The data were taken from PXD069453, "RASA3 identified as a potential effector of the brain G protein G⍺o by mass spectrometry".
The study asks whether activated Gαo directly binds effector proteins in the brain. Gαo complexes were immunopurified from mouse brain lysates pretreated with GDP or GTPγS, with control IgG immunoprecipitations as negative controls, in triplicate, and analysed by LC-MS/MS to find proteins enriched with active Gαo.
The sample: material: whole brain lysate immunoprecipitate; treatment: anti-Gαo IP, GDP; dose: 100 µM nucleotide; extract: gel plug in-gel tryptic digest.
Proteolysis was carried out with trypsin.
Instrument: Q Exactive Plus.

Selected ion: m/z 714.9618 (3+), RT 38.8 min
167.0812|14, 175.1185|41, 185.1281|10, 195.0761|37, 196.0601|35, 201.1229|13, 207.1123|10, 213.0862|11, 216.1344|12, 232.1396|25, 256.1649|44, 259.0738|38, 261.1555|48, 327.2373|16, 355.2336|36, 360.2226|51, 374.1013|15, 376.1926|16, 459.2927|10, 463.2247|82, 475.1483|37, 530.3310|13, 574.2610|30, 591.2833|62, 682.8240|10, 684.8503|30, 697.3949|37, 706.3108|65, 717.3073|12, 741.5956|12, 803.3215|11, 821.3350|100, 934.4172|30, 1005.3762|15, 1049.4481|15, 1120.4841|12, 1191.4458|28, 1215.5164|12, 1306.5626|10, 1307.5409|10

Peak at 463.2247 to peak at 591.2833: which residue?
Gap 128.0586: glutamine (Q), residue mass 128.0586.

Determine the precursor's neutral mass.
Taking the proton mass 1.00728 off the m/z and then multiplying by 3 gives 2141.864 Da.

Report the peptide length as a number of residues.
19 residues long.

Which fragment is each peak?
175.1185 -> y1 +R, 376.1926 -> y3 +SN, 463.2247 -> y4 +S, 591.2833 -> y5 +Q, 706.3108 -> y6 +D, 821.3350 -> y7 +D, 934.4172 -> y8 +L, 1049.4481 -> y9 +D, 1120.4841 -> y10 +A, 574.2610 -> y5-17, 803.3215 -> y7-18, 213.0862 -> b2-64, 259.0738 -> b2-18, 374.1013 -> b3-18, 475.1483 -> b4-18, 1005.3762 -> b9-18, 1191.4458 -> b11-18

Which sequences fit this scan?
EM[Oxidation]DTSEKGEADLDDQSSNR
Match confidence: 99%

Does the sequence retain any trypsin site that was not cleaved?
The chain stayed uncut after K7, which makes 1.

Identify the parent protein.
Protein phosphatase 1 regulatory subunit 12B (Ppp1r12b, Q8BG95), residues 768 to 786.

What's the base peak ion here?
At m/z 821.3350 the ion is y7, which denotes the last 7 residues (DDQSSNR), charge 1+.

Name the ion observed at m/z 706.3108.
The peak at m/z 706.3108 is the ion y6, which here means the last 6 residues (DQSSNR), charge 1+.